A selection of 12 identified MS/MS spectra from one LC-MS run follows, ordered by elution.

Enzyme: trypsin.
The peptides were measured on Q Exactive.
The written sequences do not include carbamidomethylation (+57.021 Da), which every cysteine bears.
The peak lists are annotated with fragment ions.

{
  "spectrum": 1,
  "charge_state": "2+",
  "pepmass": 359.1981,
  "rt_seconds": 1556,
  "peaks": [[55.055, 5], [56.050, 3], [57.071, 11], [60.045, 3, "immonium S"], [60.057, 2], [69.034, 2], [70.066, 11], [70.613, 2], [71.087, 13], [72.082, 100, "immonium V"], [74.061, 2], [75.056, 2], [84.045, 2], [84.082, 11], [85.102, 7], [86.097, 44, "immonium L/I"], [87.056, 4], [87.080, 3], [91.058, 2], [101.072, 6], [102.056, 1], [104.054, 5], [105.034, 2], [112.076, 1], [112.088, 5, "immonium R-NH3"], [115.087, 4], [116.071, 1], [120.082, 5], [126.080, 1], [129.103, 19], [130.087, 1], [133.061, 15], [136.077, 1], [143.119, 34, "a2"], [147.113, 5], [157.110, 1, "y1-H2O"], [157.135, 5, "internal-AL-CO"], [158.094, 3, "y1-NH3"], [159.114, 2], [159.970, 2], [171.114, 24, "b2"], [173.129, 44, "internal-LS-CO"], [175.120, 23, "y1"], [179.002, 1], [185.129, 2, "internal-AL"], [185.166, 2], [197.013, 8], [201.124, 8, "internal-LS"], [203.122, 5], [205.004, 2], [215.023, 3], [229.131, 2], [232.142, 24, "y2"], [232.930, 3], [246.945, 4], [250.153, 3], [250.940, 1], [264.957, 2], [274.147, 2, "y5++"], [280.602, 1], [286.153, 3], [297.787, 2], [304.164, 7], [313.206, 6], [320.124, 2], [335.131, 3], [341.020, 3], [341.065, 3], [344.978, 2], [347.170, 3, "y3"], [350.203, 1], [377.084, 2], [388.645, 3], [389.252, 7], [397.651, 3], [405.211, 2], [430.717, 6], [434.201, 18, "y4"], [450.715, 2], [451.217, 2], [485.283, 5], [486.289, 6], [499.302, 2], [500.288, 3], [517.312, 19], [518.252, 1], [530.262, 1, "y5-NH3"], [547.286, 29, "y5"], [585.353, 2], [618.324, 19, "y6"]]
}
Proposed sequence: VALSDGR
Conf.: 0.98
Close rivals: nothing close
Mods: none
Error: -0.1 ppm
Bond coverage: 6 of 6
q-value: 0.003
Measured neutral mass: 716.382 Da

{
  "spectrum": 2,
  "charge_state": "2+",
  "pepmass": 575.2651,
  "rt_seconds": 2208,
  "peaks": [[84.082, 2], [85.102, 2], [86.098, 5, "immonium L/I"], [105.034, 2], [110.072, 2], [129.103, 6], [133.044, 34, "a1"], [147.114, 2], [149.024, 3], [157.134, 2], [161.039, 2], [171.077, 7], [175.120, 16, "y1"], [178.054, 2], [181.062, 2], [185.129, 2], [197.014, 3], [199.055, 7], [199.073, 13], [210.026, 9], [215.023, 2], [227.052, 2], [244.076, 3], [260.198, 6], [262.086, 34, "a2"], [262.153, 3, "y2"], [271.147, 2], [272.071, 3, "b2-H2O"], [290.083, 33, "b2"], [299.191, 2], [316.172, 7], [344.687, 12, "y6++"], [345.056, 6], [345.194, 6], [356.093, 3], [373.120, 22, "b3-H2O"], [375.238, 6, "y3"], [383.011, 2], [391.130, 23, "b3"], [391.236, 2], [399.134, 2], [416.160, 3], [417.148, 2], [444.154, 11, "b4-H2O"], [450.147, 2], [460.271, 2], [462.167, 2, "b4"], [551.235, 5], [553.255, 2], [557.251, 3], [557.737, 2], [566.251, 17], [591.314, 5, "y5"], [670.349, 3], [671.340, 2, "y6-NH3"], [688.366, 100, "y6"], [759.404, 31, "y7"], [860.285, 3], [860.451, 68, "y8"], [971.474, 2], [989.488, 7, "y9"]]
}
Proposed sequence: CETAPSEISR
Conf.: 0.99
Close rivals: nothing close
Mods: only the fixed ones
Error: +2.1 ppm
Bond coverage: 8 of 9
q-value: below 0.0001
Measured neutral mass: 1148.516 Da

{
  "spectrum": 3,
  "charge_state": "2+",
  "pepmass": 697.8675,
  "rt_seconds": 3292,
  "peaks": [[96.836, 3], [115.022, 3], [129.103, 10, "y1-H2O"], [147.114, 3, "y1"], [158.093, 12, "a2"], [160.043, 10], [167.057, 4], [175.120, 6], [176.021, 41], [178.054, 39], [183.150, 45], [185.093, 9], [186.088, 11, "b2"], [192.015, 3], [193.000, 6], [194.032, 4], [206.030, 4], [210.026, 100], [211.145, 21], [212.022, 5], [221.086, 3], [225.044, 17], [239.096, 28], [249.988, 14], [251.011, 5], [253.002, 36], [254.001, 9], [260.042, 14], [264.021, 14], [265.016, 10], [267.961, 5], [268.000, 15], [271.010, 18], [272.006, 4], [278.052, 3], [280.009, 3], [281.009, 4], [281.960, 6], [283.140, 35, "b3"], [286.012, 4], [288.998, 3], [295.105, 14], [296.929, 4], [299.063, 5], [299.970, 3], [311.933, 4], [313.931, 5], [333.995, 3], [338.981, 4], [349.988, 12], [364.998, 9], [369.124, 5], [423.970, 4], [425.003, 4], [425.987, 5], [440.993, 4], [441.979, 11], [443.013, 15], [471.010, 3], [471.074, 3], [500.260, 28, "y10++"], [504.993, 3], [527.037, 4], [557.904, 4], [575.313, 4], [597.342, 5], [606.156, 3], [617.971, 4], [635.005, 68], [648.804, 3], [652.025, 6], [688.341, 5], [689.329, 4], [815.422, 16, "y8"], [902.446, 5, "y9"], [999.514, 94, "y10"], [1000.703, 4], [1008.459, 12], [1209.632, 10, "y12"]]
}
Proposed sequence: NAPIPSPNAASVEK
Conf.: 0.90
Close rivals: nothing close
Mods: none
Error: +0.2 ppm
Bond coverage: 6 of 13
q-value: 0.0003
Measured neutral mass: 1393.720 Da

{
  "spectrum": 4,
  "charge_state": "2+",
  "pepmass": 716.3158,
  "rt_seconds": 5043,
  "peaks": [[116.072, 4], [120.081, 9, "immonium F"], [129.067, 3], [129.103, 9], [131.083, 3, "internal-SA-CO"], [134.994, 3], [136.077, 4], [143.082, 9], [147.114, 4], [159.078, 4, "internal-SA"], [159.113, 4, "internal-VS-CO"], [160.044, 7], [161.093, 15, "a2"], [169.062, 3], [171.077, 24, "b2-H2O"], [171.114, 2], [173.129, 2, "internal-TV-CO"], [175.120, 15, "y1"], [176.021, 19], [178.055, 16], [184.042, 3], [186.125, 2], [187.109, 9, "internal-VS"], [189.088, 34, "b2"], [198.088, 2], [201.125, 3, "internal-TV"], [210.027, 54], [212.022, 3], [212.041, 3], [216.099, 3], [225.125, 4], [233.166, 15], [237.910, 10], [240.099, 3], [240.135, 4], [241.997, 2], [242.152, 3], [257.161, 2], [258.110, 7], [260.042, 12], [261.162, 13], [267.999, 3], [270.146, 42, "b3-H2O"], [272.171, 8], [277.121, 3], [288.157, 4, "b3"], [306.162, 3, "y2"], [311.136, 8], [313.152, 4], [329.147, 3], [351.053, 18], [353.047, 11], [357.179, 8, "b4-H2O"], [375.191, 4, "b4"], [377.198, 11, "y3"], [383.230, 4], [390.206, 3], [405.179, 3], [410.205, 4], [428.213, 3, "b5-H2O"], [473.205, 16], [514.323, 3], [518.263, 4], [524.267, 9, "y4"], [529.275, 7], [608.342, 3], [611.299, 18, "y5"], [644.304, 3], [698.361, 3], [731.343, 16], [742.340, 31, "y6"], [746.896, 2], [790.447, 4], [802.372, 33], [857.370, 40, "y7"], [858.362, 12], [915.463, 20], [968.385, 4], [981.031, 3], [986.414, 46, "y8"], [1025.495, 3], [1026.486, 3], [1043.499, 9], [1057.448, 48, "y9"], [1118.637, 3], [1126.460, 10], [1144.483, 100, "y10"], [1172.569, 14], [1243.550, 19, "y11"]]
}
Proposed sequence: STVSAEDMSFAMR
Conf.: 0.99
Close rivals: nothing close
Mods: none
Error: +0.0 ppm
Bond coverage: 11 of 12
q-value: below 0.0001
Measured neutral mass: 1430.617 Da
Likely interfering peptide: LFEQIASDEGAPR (2+), giving 261.162: b2; 272.171: y2; 390.206: b3; 518.263: b4; 529.275: y5; 644.304: y6; 802.372: y8; 915.463: y9

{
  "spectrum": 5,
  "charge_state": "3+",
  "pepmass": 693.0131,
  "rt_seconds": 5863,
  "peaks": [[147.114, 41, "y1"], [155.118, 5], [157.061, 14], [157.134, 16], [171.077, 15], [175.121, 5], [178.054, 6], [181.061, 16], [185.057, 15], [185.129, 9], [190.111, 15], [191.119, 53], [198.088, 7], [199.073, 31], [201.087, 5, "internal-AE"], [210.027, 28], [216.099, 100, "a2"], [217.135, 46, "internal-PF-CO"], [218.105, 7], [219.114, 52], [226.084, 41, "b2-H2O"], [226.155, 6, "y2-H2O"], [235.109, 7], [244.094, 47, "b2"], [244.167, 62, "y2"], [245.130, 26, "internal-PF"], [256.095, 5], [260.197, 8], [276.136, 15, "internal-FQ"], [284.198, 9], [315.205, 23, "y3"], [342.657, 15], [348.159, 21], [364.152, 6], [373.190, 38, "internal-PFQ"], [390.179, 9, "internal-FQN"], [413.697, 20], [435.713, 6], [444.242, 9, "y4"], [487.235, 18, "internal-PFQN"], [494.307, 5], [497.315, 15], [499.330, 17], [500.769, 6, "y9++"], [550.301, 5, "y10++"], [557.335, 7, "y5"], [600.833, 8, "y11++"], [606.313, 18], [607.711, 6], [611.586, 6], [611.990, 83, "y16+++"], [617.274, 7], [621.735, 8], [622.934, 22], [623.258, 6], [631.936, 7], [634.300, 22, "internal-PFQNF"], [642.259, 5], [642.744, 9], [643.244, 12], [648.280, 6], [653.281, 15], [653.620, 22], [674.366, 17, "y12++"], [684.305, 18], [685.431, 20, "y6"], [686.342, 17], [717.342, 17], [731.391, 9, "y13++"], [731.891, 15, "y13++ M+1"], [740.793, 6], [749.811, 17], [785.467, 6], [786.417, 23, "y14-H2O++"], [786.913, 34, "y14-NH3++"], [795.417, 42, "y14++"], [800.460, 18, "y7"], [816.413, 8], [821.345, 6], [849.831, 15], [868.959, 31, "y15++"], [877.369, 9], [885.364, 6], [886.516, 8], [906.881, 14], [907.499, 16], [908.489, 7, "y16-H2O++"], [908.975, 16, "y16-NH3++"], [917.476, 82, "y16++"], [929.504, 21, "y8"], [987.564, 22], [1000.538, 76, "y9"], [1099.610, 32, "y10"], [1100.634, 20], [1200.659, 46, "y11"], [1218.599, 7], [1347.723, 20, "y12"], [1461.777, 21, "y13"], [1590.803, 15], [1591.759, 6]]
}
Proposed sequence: NEPFQNFTVAEDKLEAPK
Conf.: 0.99
Close rivals: nothing close
Mods: none
Error: +0.5 ppm
Bond coverage: 16 of 17
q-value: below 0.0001
Measured neutral mass: 2076.017 Da

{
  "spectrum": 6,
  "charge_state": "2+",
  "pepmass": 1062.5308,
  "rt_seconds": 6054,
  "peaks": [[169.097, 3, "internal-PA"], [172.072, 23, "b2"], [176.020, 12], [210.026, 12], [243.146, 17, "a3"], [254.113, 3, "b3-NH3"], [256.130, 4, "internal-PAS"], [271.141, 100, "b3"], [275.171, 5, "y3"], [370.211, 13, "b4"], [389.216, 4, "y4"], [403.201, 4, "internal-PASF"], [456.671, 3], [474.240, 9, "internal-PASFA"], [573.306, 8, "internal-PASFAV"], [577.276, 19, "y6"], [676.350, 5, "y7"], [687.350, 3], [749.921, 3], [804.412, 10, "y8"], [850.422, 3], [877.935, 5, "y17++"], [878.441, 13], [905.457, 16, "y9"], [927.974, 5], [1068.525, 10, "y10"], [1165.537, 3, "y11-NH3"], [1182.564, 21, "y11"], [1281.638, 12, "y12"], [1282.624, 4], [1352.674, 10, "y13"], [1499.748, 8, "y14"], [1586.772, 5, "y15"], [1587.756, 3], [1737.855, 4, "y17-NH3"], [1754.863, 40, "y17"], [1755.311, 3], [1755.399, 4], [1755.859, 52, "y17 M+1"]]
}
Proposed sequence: NGVVPASFAVNYTQVGMNAGK
Conf.: 0.99
Close rivals: nothing close
Mods: none
Error: +0.0 ppm
Bond coverage: 15 of 20
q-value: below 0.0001
Measured neutral mass: 2123.047 Da

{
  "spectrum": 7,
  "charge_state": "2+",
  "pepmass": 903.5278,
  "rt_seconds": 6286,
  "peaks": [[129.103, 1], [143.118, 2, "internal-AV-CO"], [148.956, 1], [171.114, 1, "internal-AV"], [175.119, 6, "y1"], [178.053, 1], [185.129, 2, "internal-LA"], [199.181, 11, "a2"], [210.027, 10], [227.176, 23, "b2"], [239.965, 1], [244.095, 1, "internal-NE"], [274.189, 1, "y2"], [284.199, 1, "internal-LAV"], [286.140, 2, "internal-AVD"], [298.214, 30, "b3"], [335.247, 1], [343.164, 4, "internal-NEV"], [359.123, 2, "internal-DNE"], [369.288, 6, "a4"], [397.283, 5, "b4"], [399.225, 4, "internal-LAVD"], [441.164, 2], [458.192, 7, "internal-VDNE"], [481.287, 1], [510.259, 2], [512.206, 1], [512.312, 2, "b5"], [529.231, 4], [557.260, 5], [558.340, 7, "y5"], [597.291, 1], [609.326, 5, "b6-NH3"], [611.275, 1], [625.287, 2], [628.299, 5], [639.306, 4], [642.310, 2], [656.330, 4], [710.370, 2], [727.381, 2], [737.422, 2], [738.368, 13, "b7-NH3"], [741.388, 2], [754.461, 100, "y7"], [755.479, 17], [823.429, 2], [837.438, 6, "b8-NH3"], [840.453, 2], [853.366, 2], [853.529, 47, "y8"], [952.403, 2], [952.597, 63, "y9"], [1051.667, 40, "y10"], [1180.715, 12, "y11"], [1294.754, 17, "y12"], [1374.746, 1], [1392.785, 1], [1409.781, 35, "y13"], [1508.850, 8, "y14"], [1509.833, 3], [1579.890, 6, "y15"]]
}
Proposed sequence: LLAVDNEVVVPVGQVVR
Conf.: 0.99
Close rivals: nothing close
Mods: none
Error: -0.0 ppm
Bond coverage: 12 of 16
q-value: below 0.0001
Measured neutral mass: 1805.041 Da

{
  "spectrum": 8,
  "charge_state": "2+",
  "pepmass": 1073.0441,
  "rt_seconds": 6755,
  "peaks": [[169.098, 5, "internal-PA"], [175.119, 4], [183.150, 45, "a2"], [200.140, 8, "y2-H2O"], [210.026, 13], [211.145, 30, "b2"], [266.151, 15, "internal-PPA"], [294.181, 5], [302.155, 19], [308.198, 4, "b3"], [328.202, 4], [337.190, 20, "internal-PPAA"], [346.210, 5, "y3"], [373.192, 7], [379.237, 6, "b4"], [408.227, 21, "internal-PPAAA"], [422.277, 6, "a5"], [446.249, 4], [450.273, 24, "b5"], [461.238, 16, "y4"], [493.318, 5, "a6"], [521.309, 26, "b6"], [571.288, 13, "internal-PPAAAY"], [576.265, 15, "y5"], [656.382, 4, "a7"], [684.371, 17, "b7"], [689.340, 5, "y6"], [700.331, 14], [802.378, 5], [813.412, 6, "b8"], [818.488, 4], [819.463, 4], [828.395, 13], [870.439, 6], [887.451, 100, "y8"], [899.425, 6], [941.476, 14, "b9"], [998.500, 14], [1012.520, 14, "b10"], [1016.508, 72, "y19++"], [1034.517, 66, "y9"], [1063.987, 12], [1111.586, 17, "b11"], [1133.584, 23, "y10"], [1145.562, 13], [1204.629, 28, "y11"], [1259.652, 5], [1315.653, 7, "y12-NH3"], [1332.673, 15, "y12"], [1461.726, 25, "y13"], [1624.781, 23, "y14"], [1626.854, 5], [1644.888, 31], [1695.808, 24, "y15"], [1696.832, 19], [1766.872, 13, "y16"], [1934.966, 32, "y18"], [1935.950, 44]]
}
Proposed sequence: LPPAAAYEQAVFPTLDDQAK
Conf.: 0.99
Close rivals: nothing close
Mods: none
Error: -2.5 ppm
Bond coverage: 16 of 19
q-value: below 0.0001
Measured neutral mass: 2144.074 Da

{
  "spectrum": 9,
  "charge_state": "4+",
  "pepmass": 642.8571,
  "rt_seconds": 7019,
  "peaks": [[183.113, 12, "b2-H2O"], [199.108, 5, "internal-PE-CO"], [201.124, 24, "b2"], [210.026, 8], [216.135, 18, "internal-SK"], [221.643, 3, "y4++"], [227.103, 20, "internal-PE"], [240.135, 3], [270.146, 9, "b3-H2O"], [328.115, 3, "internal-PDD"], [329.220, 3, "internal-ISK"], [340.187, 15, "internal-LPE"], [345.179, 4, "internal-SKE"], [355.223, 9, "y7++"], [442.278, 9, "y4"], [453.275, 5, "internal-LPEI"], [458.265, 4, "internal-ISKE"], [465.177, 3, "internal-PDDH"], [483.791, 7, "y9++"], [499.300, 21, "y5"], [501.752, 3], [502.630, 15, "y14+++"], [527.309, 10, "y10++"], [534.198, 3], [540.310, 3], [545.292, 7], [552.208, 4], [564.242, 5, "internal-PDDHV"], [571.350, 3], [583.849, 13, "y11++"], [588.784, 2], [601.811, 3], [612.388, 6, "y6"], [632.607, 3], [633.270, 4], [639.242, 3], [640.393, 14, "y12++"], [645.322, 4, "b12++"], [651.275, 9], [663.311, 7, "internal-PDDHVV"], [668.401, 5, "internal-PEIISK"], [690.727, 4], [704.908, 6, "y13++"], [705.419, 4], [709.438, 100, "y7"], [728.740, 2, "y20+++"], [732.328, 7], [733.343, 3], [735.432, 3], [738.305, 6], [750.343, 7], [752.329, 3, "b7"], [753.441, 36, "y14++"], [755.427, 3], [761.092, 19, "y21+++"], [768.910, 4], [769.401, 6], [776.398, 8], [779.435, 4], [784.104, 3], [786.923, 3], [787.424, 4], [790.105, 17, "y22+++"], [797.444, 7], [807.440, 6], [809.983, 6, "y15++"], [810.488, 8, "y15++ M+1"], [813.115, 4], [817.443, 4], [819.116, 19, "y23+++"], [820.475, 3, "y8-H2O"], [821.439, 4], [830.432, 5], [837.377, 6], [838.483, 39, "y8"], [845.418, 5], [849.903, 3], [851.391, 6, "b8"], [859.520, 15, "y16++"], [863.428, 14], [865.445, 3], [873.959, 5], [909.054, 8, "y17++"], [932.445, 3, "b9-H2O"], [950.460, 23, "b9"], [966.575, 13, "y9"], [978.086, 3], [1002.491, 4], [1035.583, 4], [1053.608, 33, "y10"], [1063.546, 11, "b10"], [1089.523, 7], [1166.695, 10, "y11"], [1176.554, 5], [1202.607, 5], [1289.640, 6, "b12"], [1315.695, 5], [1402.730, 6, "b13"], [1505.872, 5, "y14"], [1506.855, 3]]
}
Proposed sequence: LSSPDDHVVLPEIISKEPLGPAVR
Conf.: 0.99
Close rivals: nothing close
Mods: none
Error: +1.3 ppm
Bond coverage: 18 of 23
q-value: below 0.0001
Measured neutral mass: 2567.399 Da

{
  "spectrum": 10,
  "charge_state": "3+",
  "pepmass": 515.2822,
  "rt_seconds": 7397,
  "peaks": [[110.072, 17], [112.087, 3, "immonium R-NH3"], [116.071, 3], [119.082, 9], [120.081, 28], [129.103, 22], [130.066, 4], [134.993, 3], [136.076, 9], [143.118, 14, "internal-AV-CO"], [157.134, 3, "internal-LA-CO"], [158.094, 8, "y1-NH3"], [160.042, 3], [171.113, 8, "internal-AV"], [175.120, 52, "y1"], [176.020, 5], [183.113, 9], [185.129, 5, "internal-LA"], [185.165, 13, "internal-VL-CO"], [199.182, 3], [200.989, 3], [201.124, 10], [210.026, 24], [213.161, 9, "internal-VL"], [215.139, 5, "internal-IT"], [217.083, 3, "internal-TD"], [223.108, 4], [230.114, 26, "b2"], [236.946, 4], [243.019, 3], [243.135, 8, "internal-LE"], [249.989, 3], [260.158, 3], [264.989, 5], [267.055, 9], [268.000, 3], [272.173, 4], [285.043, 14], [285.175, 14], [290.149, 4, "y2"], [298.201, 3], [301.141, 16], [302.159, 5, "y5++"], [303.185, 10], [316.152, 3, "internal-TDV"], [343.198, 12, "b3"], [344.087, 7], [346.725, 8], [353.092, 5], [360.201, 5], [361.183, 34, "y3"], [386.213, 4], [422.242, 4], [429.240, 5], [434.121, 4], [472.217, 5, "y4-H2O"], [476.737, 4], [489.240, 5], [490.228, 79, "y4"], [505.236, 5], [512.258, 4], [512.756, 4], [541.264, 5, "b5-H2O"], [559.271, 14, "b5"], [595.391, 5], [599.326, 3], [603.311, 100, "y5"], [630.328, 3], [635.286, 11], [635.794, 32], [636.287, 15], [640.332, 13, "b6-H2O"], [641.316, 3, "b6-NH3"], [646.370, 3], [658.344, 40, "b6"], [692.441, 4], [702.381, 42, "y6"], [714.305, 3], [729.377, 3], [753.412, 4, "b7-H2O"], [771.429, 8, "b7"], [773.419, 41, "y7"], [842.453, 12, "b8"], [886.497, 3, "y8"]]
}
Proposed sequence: TQITDVLAVLEADR
Conf.: 0.99
Close rivals: nothing close
Mods: none
Error: -0.4 ppm
Bond coverage: 11 of 13
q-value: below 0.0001
Measured neutral mass: 1542.825 Da

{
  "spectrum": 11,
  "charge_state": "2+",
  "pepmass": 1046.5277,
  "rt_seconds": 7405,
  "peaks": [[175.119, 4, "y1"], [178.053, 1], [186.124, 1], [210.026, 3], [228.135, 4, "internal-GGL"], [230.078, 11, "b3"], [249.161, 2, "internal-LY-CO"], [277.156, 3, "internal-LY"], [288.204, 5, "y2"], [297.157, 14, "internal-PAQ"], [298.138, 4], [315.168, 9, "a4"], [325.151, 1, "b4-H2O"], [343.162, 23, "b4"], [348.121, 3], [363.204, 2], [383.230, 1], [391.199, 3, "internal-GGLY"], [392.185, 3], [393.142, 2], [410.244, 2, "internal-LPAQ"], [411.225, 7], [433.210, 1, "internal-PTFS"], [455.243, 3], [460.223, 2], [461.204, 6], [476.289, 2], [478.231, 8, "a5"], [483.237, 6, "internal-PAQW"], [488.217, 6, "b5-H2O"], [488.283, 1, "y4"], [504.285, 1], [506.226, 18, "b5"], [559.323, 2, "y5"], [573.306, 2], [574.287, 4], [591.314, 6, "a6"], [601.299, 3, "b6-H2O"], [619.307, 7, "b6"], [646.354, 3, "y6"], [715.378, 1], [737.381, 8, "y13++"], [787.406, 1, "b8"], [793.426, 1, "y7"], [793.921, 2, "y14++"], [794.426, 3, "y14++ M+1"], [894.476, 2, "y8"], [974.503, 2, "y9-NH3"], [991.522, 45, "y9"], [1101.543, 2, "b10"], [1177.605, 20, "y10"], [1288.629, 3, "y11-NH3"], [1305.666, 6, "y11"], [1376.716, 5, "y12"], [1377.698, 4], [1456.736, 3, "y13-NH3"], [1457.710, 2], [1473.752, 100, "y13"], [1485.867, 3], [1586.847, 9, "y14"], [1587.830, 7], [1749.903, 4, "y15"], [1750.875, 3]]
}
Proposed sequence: DGGLYLPAQWPTFSAAEIR
Conf.: 0.99
Close rivals: nothing close
Mods: none
Error: -0.8 ppm
Bond coverage: 15 of 18
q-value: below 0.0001
Measured neutral mass: 2091.041 Da

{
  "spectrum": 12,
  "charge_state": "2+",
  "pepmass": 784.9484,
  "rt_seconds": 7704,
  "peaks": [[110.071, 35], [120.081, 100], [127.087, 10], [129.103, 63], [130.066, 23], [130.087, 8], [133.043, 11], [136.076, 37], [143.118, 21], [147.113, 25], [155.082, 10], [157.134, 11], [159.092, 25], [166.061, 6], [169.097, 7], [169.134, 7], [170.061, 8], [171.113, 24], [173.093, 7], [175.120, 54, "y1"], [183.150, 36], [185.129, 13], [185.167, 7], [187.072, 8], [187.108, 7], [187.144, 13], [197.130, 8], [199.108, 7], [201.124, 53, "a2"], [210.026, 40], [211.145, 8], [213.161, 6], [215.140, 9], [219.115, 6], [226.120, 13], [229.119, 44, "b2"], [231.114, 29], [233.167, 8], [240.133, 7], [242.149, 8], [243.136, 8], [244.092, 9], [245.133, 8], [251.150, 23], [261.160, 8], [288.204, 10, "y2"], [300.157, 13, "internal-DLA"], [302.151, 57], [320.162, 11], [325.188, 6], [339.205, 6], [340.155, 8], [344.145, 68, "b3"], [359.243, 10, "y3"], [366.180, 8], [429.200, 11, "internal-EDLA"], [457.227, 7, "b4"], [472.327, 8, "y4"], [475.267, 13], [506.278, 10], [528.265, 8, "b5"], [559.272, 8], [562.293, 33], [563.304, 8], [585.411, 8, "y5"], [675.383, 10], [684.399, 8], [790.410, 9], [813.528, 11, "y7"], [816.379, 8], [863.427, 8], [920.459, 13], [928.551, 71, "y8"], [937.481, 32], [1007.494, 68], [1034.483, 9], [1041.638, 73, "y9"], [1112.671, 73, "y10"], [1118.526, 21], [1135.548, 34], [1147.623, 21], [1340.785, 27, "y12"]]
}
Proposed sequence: VEDLAIDDLLLALR
Conf.: 0.99
Close rivals: nothing close
Mods: none
Error: +0.1 ppm
Bond coverage: 11 of 13
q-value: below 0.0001
Measured neutral mass: 1567.882 Da